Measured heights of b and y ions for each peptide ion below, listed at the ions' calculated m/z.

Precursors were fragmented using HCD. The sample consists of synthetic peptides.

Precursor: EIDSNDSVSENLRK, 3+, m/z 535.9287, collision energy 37
147.113 17 y(1)
243.134 3 b(2)
303.214 7 y(2)
373.711 9 y(6)(2+)
416.298 5 y(3)
423.246 5 y(7)(2+)
466.762 7 y(8)(2+)
524.275 11 y(9)(2+)
530.341 17 y(4)
581.297 9 y(10)(2+)
624.813 7 y(11)(2+)
659.383 16 y(5)
682.326 8 y(12)(2+)
746.416 100 y(6)
845.484 23 y(7)
932.516 24 y(8)
1047.543 12 y(9)
1161.586 3 y(10)

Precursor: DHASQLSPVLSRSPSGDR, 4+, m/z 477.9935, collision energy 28
175.119 5 y(1)
253.093 5 b(2)
324.130 4 b(3)
326.656 2 b(6)(2+)
347.167 1 y(3)
370.172 7 b(7)(2+)
390.879 21 y(11)(3+)
411.162 2 b(4)
419.890 1 y(12)(3+)
431.212 5 y(8)(2+)
487.754 24 y(9)(2+)
537.289 15 y(10)(2+)
539.221 20 b(5)
585.815 100 y(11)(2+)
629.331 11 y(12)(2+)
652.305 15 b(6)
739.337 4 b(7)

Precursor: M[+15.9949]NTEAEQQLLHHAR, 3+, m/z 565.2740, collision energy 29
175.119 22 y(1)
246.156 18 y(2)
260.641 18 y(4)(2+)
262.086 46 b(2)
363.133 6 b(3)
383.215 44 y(3)
501.783 10 y(8)(2+)
520.274 66 y(4)
566.305 32 y(9)(2+)
601.823 100 y(10)(2+)
633.358 50 y(5)
666.344 92 y(11)(2+)
716.868 82 y(12)(2+)
746.442 32 y(6)
773.890 18 y(13)(2+)
874.501 22 y(7)
1002.559 8 y(8)

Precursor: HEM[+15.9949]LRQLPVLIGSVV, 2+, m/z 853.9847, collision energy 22
217.155 3 y(2)
267.109 5 b(2)
474.292 10 y(5)
560.800 6 b(9)(2+)
587.376 8 y(6)
617.342 35 b(10)(2+)
673.884 100 b(11)(2+)
702.395 29 b(12)(2+)
745.911 65 b(13)(2+)
783.497 18 y(8)
795.445 77 b(14)(2+)
924.472 18 b(7)
1120.593 9 b(9)
1233.677 14 b(10)
1346.761 5 b(11)

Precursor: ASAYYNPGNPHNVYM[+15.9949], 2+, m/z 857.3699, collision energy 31
159.076 5 b(2)
166.053 18 y(1)
230.114 14 b(3)
329.117 30 y(2)
393.177 20 b(4)
522.732 13 y(9)(2+)
542.228 3 y(4)
556.240 6 b(5)
661.285 2 y(11)(2+)
670.283 8 b(6)
679.287 9 y(5)
776.340 49 y(6)
890.383 4 y(7)
947.404 11 y(8)
1044.457 100 y(9)
1158.500 23 y(10)
1286.555 3 b(12)
1321.563 13 y(11)
1385.623 3 b(13)

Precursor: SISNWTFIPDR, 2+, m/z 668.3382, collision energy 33
175.119 48 y(1)
201.123 34 b(2)
288.155 6 b(3)
290.146 4 y(2)
387.199 100 y(3)
402.198 4 b(4)
500.283 32 y(4)
588.278 6 b(5)
647.351 60 y(5)
689.325 1 b(6)
748.399 96 y(6)
934.478 37 y(7)
1048.521 16 y(8)
1135.553 53 y(9)

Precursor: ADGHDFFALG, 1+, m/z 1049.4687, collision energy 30
381.152 30 b(4)
496.179 100 b(5)
643.247 91 b(6)
790.315 78 b(7)
861.353 80 b(8)
974.437 20 b(9)

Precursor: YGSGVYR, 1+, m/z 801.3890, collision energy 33
175.119 100 y(1)
221.092 6 b(2)
308.124 9 b(3)
338.182 11 y(2)
365.146 42 b(4)
464.214 36 b(5)
494.272 10 y(4)
581.304 10 y(5)
627.277 12 b(6)
638.326 9 y(6)

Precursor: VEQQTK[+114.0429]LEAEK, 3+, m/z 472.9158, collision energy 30
147.113 31 y(1)
229.118 47 b(2)
276.155 18 y(2)
347.193 51 y(3)
357.177 14 b(3)
416.232 9 y(6)(2+)
466.756 17 y(7)(2+)
476.235 64 y(4)
485.235 6 b(4)
530.785 5 y(8)(2+)
571.296 5 b(9)(2+)
589.319 100 y(5)
594.815 6 y(9)(2+)
659.336 15 y(10)(2+)
828.421 2 b(6)
831.457 23 y(6)
932.505 29 y(7)
1060.563 14 y(8)

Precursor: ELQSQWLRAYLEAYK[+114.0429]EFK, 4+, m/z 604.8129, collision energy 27
147.113 23 y(1)
243.134 34 b(2)
294.181 44 y(2)
333.184 6 y(4)(2+)
371.193 7 b(3)
414.716 33 y(5)(2+)
423.224 28 y(3)
450.235 38 y(6)(2+)
511.268 13 y(11)(3+)
514.756 13 y(7)(2+)
548.963 11 y(12)(3+)
556.796 15 b(9)(2+)
571.298 17 y(8)(2+)
610.989 42 y(13)(3+)
638.328 16 b(10)(2+)
652.830 5 y(9)(2+)
653.676 18 y(14)(3+)
665.362 100 y(4)
682.686 86 y(15)(3+)
688.348 7 y(10)(2+)
694.870 8 b(11)(2+)
725.372 35 y(16)(3+)
759.391 11 b(12)(2+)
766.399 16 y(11)(2+)
794.910 4 b(13)(2+)
822.941 39 y(12)(2+)
828.425 79 y(5)
899.462 82 y(6)
915.981 95 y(13)(2+)
980.010 13 y(14)(2+)
1023.526 16 y(15)(2+)
1028.505 55 y(7)
1112.585 7 b(9)
1141.589 14 y(8)

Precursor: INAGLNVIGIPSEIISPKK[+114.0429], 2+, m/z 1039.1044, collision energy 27
228.134 3 b(2)
261.156 3 y(1)
299.171 1 b(3)
356.193 9 b(4)
389.251 4 y(2)
469.277 5 b(5)
486.303 24 y(3)
573.336 21 y(4)
583.320 5 b(6)
682.388 20 b(7)
686.420 8 y(5)
698.414 13 y(12)(2+)
795.472 7 b(8)
799.504 4 y(6)
852.494 10 b(9)
925.541 3 y(17)(2+)
928.546 1 y(7)
965.578 17 b(10)
982.562 3 y(18)(2+)
1015.578 2 y(8)
1112.631 100 y(9)
1225.715 9 y(10)
1282.737 59 y(11)
1395.821 38 y(12)
1494.889 7 y(13)
1504.873 2 b(15)
1591.905 1 b(16)
1608.932 11 y(14)

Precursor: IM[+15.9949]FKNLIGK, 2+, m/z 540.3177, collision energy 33
147.113 41 y(1)
204.134 100 y(2)
261.127 35 b(2)
317.218 22 y(3)
382.212 4 b(6)(2+)
408.195 10 b(3)
410.258 11 y(7)(2+)
430.302 8 y(4)
438.754 3 b(7)(2+)
483.776 57 y(8)(2+)
536.290 4 b(4)
544.345 23 y(5)
650.333 18 b(5)
672.440 26 y(6)
763.417 29 b(6)
819.509 78 y(7)
876.501 7 b(7)
966.544 14 y(8)